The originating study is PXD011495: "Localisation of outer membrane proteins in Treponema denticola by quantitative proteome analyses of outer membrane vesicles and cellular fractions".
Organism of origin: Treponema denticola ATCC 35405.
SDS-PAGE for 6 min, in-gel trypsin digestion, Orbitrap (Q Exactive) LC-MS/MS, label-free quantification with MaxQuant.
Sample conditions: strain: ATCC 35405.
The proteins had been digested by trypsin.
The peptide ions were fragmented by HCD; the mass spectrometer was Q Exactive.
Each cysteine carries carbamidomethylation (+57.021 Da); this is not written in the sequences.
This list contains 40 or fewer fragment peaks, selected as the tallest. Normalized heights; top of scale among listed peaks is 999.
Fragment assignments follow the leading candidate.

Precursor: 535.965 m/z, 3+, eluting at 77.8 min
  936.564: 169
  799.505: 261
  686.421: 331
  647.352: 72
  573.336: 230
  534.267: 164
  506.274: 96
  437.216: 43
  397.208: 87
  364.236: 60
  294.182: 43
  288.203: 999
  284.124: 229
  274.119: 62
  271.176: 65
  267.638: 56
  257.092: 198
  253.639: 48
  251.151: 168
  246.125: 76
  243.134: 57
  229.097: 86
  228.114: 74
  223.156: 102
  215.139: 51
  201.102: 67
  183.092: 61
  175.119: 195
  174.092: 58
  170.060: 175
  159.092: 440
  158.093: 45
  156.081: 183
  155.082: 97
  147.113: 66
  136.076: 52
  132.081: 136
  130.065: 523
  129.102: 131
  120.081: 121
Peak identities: 175.12 y1 | 288.20 y2 | 573.34 y5 | 686.42 y6 | 799.51 y7 | 936.56 y8 | 274.12 b2 | 158.09 y1-NH3 | 271.18 y2-NH3 | 246.13 a2 | 155.08 internal PG | 215.14 internal EL-CO | 223.16 internal LH-CO | 243.13 internal EL | 251.15 internal LH | 284.12 internal PGE | 364.24 internal LHL | 397.21 internal PGEL | 437.22 internal GELH | 534.27 internal PGELH | 647.35 internal PGELHL | 159.09 Imm-W
Hits:
- WSPGELHLLGLDLR (0.99)
Modified residues: none | Molecular formula: C74H116N20O20 | Calculated monoisotopic mass: 1604.8675 Da | Share of listed intensity explained: 65% | Protein match: PHP domain protein (TDE_2618, Q73JF7) | Protein positions: 67-80 | Observed mass: 1604.873 Da | Residues whose order the peaks leave open: W1-S2, P3-L6, G10-D12